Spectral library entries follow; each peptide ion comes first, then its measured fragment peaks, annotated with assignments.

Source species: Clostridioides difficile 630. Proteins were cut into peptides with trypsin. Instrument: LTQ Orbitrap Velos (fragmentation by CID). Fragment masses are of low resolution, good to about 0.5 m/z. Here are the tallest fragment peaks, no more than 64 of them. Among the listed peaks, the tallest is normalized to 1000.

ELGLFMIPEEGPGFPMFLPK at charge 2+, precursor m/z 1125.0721
1. 395.32 : 18 b(4)-H2O
2. 542.29 : 112 b(5)-H2O
3. 645.52 : 18
4. 673.43 : 58 b(6)-H2O
5. 691.41 : 117 b(6)
6. 692.51 : 29 b(6) M+1
7. 703.08 : 17
8. 723.48 : 28 y(13)^2
9. 732.54 : 97 y(6)
10. 776.50 : 54 a(7)
11. 777.58 : 18
12. 780.26 : 21 y(14)^2
13. 786.59 : 80 b(7)-H2O
14. 787.56 : 25
15. 804.54 : 192 b(7)
16. 805.60 : 84 b(7) M+1
17. 866.78 : 20
18. 878.63 : 25
19. 879.57 : 21 y(7)
20. 919.23 : 31 y(16)^2
21. 995.77 : 19
22. 1004.27 : 25 y(18)^2
23. 1005.70 : 27
24. 1033.70 : 46 y(9)
25. 1034.92 : 35
26. 1090.70 : 85 y(10)
27. 1091.81 : 54 y(10) M+1
28. 1098.14 : 18
29. 1159.76 : 27 b(10)
30. 1184.73 : 20
31. 1185.47 : 30
32. 1189.24 : 19
33. 1190.40 : 61
34. 1202.95 : 19
35. 1217.86 : 20
36. 1219.96 : 30
37. 1220.77 : 18
38. 1221.57 : 19
39. 1225.80 : 28
40. 1235.93 : 21
41. 1248.06 : 20
42. 1249.06 : 39
43. 1250.08 : 43
44. 1250.79 : 28
45. 1254.05 : 94
46. 1254.87 : 59
47. 1289.40 : 22
48. 1297.12 : 22
49. 1346.47 : 25
50. 1427.93 : 21 y(13)-H2O
51. 1431.12 : 21
52. 1445.84 : 1000 y(13)
53. 1446.85 : 744 y(13) M+1
54. 1447.87 : 220
55. 1517.93 : 42 b(14)
56. 1518.99 : 62
57. 1519.89 : 27
58. 1558.99 : 64 y(14)
59. 1559.98 : 55 y(14) M+1
60. 1561.04 : 22
61. 1565.62 : 20
62. 1690.06 : 41 y(15)
63. 1691.05 : 31 y(15) M+1
64. 1894.17 : 20
Certainty: confident

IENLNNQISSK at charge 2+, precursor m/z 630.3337
1. 215.08 : 49 a(2)
2. 234.12 : 45 y(2)
3. 243.11 : 105 b(2)
4. 321.17 : 195 y(3)
5. 343.20 : 44
6. 357.22 : 118 b(3)
7. 370.18 : 41
8. 387.22 : 172
9. 434.29 : 97 y(4)
10. 442.30 : 70 a(4)
11. 453.07 : 111
12. 454.19 : 42
13. 470.32 : 68 b(4)
14. 471.22 : 126
15. 489.22 : 126
16. 509.42 : 136 y(9)^2
17. 535.61 : 40
18. 556.55 : 58
19. 562.37 : 84 y(5)
20. 565.64 : 85
21. 566.43 : 58
22. 571.60 : 40
23. 573.71 : 63
24. 574.37 : 93
25. 584.40 : 78 b(5)
26. 586.34 : 65
27. 594.33 : 61
28. 598.64 : 65
29. 599.55 : 51
30. 602.69 : 56
31. 603.59 : 87
32. 604.53 : 62
33. 607.69 : 54
34. 608.55 : 77
35. 611.59 : 263
36. 612.49 : 550
37. 613.40 : 130
38. 621.00 : 1000 precursor-H2O^2
39. 621.93 : 216
40. 676.43 : 185 y(6)
41. 752.50 : 69
42. 754.43 : 65
43. 770.50 : 314
44. 771.50 : 129
45. 772.46 : 77
46. 790.45 : 394 y(7)
47. 791.49 : 69 y(7) M+1
48. 800.53 : 139
49. 801.51 : 60
50. 809.51 : 71 b(7)-NH3
51. 826.28 : 62
52. 899.54 : 55
53. 903.57 : 134 y(8)
54. 905.50 : 40
55. 922.50 : 160 b(8)-NH3
56. 939.55 : 125 b(8)
57. 986.55 : 57
58. 1000.55 : 55 y(9)-NH3
59. 1017.59 : 469 y(9)
60. 1018.63 : 94 y(9) M+1
61. 1041.53 : 48
62. 1157.64 : 77
63. 1159.61 : 77
64. 1160.62 : 54
Certainty: confident

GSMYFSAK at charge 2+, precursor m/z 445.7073
1. 145.11 : 21 b(2)
2. 147.06 : 17
3. 175.04 : 15
4. 203.17 : 19
5. 218.20 : 15
6. 258.17 : 65 b(3)-H2O
7. 260.21 : 49
8. 276.06 : 24 b(3)
9. 288.25 : 152 y(3)-NH3
10. 289.25 : 86
11. 300.17 : 23
12. 305.22 : 30 y(3)
13. 318.17 : 18
14. 341.09 : 61
15. 371.19 : 56
16. 373.71 : 214 y(6)^2
17. 386.27 : 24
18. 388.31 : 13
19. 389.29 : 113
20. 394.34 : 12
21. 400.29 : 52
22. 411.28 : 43
23. 412.56 : 15
24. 413.62 : 21
25. 414.49 : 18
26. 417.27 : 30 y(7)^2
27. 421.44 : 20
28. 423.68 : 26
29. 424.59 : 12
30. 427.54 : 73
31. 428.41 : 68
32. 429.18 : 494
33. 433.17 : 18
34. 434.00 : 45
35. 436.72 : 1000 precursor-H2O^2
36. 439.19 : 17
37. 452.33 : 73 y(4)
38. 474.39 : 14
39. 484.30 : 23
40. 502.35 : 144
41. 551.63 : 12
42. 552.58 : 15
43. 558.63 : 20
44. 560.44 : 13
45. 568.40 : 13
46. 573.43 : 86
47. 586.29 : 26 b(5)
48. 600.38 : 90
49. 601.40 : 165
50. 602.42 : 56
51. 613.36 : 27
52. 615.38 : 309 y(5)
53. 631.30 : 40
54. 663.35 : 13
55. 688.46 : 152
56. 689.52 : 19
57. 705.50 : 14
58. 726.51 : 23
59. 744.45 : 36 b(7)
60. 746.42 : 212 y(6)
61. 747.11 : 13
62. 759.44 : 15
63. 760.49 : 39
64. 761.52 : 23
Certainty: confident

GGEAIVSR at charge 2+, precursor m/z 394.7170
1. 115.12 : 15
2. 129.09 : 19
3. 130.12 : 27
4. 131.11 : 15
5. 147.10 : 24
6. 159.08 : 26
7. 175.10 : 53 y(1)
8. 187.09 : 65
9. 201.05 : 64
10. 226.15 : 32 b(3)-H2O
11. 242.13 : 36
12. 244.16 : 101 b(3) or y(2)-H2O
13. 246.26 : 25
14. 262.13 : 270 y(2)
15. 265.10 : 33
16. 287.23 : 17
17. 293.05 : 32
18. 297.20 : 14
19. 315.14 : 358 b(4)
20. 328.72 : 36
21. 337.67 : 125 y(6)^2
22. 338.97 : 39
23. 350.88 : 24
24. 359.23 : 30
25. 361.23 : 1000 y(3)
26. 362.36 : 48 y(3) M+1
27. 363.38 : 20
28. 367.33 : 23
29. 371.76 : 23
30. 372.97 : 32
31. 376.41 : 90
32. 377.20 : 58
33. 382.41 : 48
34. 383.29 : 34
35. 385.08 : 207
36. 385.79 : 586 precursor-H2O^2
37. 400.20 : 63 a(5)
38. 410.18 : 86 b(5)-H2O
39. 427.27 : 19
40. 428.21 : 685 b(5)
41. 474.31 : 539 y(4)
42. 475.09 : 19
43. 495.33 : 65
44. 496.30 : 16
45. 499.25 : 17
46. 509.28 : 19
47. 526.45 : 20
48. 527.29 : 230 b(6)
49. 539.16 : 18
50. 543.36 : 20
51. 545.37 : 431 y(5)
52. 546.34 : 44 y(5) M+1
53. 576.31 : 38
54. 602.35 : 223
55. 603.35 : 53
56. 614.34 : 76 b(7)
57. 624.24 : 23
58. 625.39 : 18
59. 642.38 : 34
60. 671.40 : 17
61. 674.47 : 18
62. 689.40 : 211
63. 690.39 : 29
64. 699.37 : 17
Certainty: confident